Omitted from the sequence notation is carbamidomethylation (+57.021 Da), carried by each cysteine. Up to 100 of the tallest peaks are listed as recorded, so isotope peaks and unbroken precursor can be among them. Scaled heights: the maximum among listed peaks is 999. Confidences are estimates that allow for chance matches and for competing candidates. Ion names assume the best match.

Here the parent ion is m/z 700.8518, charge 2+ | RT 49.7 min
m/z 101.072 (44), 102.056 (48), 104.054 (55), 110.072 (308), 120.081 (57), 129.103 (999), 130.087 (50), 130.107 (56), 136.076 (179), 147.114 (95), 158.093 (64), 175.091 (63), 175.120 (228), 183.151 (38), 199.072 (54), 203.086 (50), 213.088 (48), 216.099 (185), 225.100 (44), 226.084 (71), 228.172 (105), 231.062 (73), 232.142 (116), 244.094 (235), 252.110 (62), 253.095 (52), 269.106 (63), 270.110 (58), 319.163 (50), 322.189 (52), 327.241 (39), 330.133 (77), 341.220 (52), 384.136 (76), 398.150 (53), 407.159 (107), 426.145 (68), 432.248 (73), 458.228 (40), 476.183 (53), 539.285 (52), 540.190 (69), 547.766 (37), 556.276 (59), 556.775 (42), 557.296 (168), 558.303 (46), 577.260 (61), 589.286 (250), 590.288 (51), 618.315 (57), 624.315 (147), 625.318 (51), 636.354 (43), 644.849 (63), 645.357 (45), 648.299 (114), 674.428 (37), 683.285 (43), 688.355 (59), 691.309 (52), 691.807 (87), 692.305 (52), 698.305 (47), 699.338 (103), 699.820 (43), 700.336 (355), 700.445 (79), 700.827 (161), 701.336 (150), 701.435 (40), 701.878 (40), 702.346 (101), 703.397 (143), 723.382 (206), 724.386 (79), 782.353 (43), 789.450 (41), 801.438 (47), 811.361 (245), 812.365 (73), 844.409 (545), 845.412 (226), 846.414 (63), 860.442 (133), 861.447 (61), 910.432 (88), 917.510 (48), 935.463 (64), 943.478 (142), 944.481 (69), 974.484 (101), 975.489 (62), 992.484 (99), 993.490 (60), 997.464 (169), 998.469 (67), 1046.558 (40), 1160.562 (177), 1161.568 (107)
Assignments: 147.114 = y1 +K, 319.163 = y3 +GD, 432.248 = y4 +L, 618.315 = y6 +GE, 844.409 = y8 +PE, 943.478 = y9 +V, 231.062 = b2 +DD, 330.133 = b3 +V, 458.228 = b4 +K, 557.296 = b5 +V, 129.103 = y1-H2O, 130.087 = y1-NH3, 539.285 = b5-H2O, 102.056 = E immonium, 130.107 = y1-H2O M+1, 558.303 = b5 M+1, 845.412 = y8 M+1, 846.414 = y8 M+2, 944.481 = y9 M+1
Interpretation: DDVKVPEGELGDK
Estimated probability: 0.99
Molecular formula: C59H97N15O24
Theoretical neutral mass: 1399.6831 Da
Precursor error: +4.3 ppm
Share of listed intensity explained: 29%
Bonds covered: 8 of 12
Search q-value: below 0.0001
Neutral mass: 1399.689 Da
Order not shown by the fragments: P6-E7, G8-E9, G11-D12
Probably mixed in: MHDPTTVNSQGPDVGTQYR (3+), giving 175.120 = y1, 269.106 = b2, 384.136 = b3, 624.315 = y5, 683.285 = b6, 723.382 = y6, 782.353 = b7, 935.463 = y8, 992.484 = y9

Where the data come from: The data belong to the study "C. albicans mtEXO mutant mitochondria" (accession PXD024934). Material from Candida albicans was analysed. Recorded for this sample: material: isolated mitochondria; extract: FASP trypsin digest. enzyme=trypsin. Recorded with HCD fragmentation (instrument: LTQ Orbitrap Elite).